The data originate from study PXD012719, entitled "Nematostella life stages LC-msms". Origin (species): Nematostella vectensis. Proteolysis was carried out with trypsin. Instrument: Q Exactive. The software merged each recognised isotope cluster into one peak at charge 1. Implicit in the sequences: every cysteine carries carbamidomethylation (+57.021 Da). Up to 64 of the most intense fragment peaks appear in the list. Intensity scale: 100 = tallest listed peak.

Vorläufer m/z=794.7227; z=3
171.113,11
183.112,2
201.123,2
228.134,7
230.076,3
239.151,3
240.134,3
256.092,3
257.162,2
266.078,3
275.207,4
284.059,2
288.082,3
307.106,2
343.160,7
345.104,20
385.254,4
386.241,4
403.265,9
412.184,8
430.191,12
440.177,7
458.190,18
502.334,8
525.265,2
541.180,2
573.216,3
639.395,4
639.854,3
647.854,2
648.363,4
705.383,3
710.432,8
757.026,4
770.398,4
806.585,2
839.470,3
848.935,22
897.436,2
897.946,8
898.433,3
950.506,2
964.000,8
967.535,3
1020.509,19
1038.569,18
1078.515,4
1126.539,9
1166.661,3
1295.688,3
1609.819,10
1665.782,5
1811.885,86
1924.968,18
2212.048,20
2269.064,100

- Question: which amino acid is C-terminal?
  Lysine (K)

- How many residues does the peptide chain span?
  Number of residues: 22.

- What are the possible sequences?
  IGGDDIDSAEDQKAQEAHVQKK, 99%

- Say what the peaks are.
  275.207 y(2), 403.265 y(3), 502.334 y(4), 639.395 y(5), 710.432 y(6), 839.470 y(7), 967.535 y(8), 1038.569 y(9), 1166.661 y(10), 705.383 y(12)^2+, 1609.819 y(14), 848.935 y(15)^2+, 1811.885 y(16), 1924.968 y(17), 1020.509 y(18)^2+, 2212.048 y(20), 2269.064 y(21), 757.026 y(21)^3+, 171.113 b(2), 228.134 b(3), 343.160 b(4), 458.190 b(5), 385.254 y(3)-H2O, 386.241 y(3)-NH3, 950.506 y(8)-NH3, 897.436 y(16)-H2O^2+, 440.177 b(5)-H2O, 430.191 a(5), 230.076 int(GGD), 257.162 int(QK), 288.082 int(GDD), 345.104 int(GGDD)